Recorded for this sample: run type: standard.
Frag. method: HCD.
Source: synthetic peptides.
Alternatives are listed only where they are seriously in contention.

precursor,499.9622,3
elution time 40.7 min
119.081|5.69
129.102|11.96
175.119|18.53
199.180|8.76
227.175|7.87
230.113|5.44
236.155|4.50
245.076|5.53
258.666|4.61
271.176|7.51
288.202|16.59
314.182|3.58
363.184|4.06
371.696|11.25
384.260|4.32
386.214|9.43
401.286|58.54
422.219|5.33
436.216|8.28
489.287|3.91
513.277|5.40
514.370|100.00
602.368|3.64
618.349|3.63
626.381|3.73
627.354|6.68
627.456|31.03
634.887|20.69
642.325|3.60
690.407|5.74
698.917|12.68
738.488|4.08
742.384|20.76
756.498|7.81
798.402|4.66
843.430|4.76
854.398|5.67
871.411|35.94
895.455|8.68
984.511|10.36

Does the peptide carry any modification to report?
No modification to report.

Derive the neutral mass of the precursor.
Applying (m/z − 1.00728) × 3 yields 1496.865 Da.

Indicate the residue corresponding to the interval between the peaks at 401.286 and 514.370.
The residue mass of leucine or isoleucine (L/I) is 113.084, which matches the gap of 113.084.

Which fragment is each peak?
y1 (175.12), y2 (288.20), y3 (401.29), y4 (514.37), y5 (627.46), y6 (756.50), y10++ (634.89), y11++ (698.92), b2 (230.11), b3 (386.21), b5 (627.35), b5++ (314.18), b6 (742.38), b6++ (371.70), b7++ (436.22), b8 (984.51), y2-NH3 (271.18), y3-NH3 (384.26), y6-H2O (738.49), y11-NH3++ (690.41), b6-NH3++ (363.18), b7-NH3 (854.40), internal II-CO (199.18), internal II (227.18), internal DE (245.08), internal RIQD (513.28)

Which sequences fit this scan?
TQRIQDEIILLR - 99%

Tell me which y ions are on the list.
y1, y2, y3, y4, y5, y6, y10 and y11.

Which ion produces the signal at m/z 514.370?
The peak at m/z 514.370 comes from y4, that is, the last 4 residues (ILLR), charge 1+.